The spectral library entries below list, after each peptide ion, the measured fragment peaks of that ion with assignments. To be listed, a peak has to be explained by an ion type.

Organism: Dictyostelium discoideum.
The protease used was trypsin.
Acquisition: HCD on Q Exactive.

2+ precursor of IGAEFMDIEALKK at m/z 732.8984
129.103  100 "y1-H2O"
171.113  95 "b2"
120.082  66 "immonium F"
1094.598  53 "y9"
242.151  49 "b3"
816.488  47 "y7"
947.523  44 "y8"
258.109  39 "internal GAE"
371.194  39 "b4"
147.113  34 "y1"
275.208  31 "y2"
129.066  29 "internal GA"
102.056  28 "immonium E"
130.087  16 "y1-NH3"
201.088  15 "internal AE"
701.451  13 "y6"
143.118  13 "a2"
1351.694  12 "y12"
101.072  12 "internal GA-CO"
429.199  12 "internal DIEA"
343.199  11 "a4"
405.179  10 "internal GAEF"
547.804  9 "y9^2"
Probability: 0.99

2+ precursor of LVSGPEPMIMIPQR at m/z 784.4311
985.535  100 "y8"
400.231  57 "y3"
185.165  36 "a2"
1356.688  29 "y12 isotope"
1355.681  28 "y12"
757.442  22 "y6"
644.357  22 "y5"
227.103  21 "internal PE"
1211.629  19 "y10"
213.160  18 "b2"
493.272  16 "y8^2"
175.120  15 "y1"
513.316  14 "y4"
888.486  12 "y7"
383.204  11 "y3-NH3"
342.186  10 "internal PMI"
199.108  10 "internal PE-CO"
1269.665  10 "y11 isotope"
1268.656  9 "y11"
284.124  9 "internal GPE"
229.101  9 "internal PM"
371.155  9 "internal SGPE"
155.082  9 "internal GP"
242.115  8 "internal SGP"
473.227  7 "internal PMIM"
201.106  7 "internal PM-CO"
127.087  6 "internal GP-CO"
678.345  6 "y12^2"
226.119  6 "internal PQ"
586.313  3 "internal PMIMI"
1114.588  3 "y9"
339.207  2 "b4-H2O"
324.157  2 "internal PEP"
245.134  2 "internal MI"
Probability: 0.99

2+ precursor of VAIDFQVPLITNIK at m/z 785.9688
798.510  100 "y7"
171.113  32 "b2"
120.082  29 "immonium F"
475.292  25 "y4"
897.576  23 "y8"
539.320  16 "internal PLITN"
391.162  14 "internal DFQ"
129.103  13 "y1-H2O"
143.118  13 "a2"
1025.633  12 "y9"
490.231  7 "internal DFQV"
399.226  7 "b4"
1287.744  7 "y11"
1008.622  7 "y9-NH3"
324.228  6 "internal PLI"
374.239  5 "y3"
310.211  5 "internal VPL"
588.373  5 "y5"
147.113  4 "y1"
260.198  4 "y2"
329.184  4 "internal ITN"
Probability: 0.99

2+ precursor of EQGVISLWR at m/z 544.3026
674.400  100 "y5"
561.317  83 "y4"
830.492  72 "y7"
240.099  54 "b2-H2O"
86.097  54 "immonium L/I"
84.045  48 "immonium E-H2O"
129.103  43 "internal GV-CO"
297.120  43 "b3-H2O"
102.056  29 "a1"
175.120  29 "y1"
361.198  19 "y2"
344.174  17 "y2-NH3"
474.287  15 "y3"
159.092  14 "immonium W"
396.189  11 "b4-H2O"
258.110  11 "b2"
315.131  6 "b3"
470.772  6 "y8-H2O^2"
773.468  5 "y6"
201.124  5 "internal IS"
157.097  5 "internal GV"
656.388  4 "y5-H2O"
241.082  4 "b2-NH3"
158.093  4 "y1-NH3"
Probability: 0.99

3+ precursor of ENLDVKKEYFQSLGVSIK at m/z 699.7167
703.437  100 "y7"
503.322  76 "y5"
244.093  66 "b2"
347.229  59 "y3"
814.477  50 "y8-NH3"
226.083  48 "b2-H2O"
147.113  47 "y1"
978.575  44 "y9"
454.195  41 "b4-H2O"
831.495  39 "y8"
1270.670  30 "y11"
616.404  28 "y6"
694.046  26 "prec-NH3^3"
339.168  26 "b3-H2O"
1141.639  24 "y10"
871.482  24 "y15^2 isotope"
276.135  21 "internal FQ"
870.979  20 "y15^2"
229.119  19 "internal LD"
173.129  19 "internal SL-CO"
446.298  18 "y4"
763.935  16 "y13^2"
216.099  12 "a2"
260.196  12 "y2"
813.477  11 "y14^2"
1398.761  10 "y12"
927.512  10 "y16^2"
910.478  9 "b16-H2O^2"
258.145  9 "internal KE"
693.711  9 "prec-H2O^3"
240.134  8 "internal KE-H2O"
201.124  8 "internal SL"
551.282  8 "b9-H2O^2"
329.220  8 "y3-H2O"
244.130  7 "internal GVS"
227.068  7 "b2-NH3"
357.216  7 "internal SLGV"
257.198  5 "internal KK"
Probability: 0.99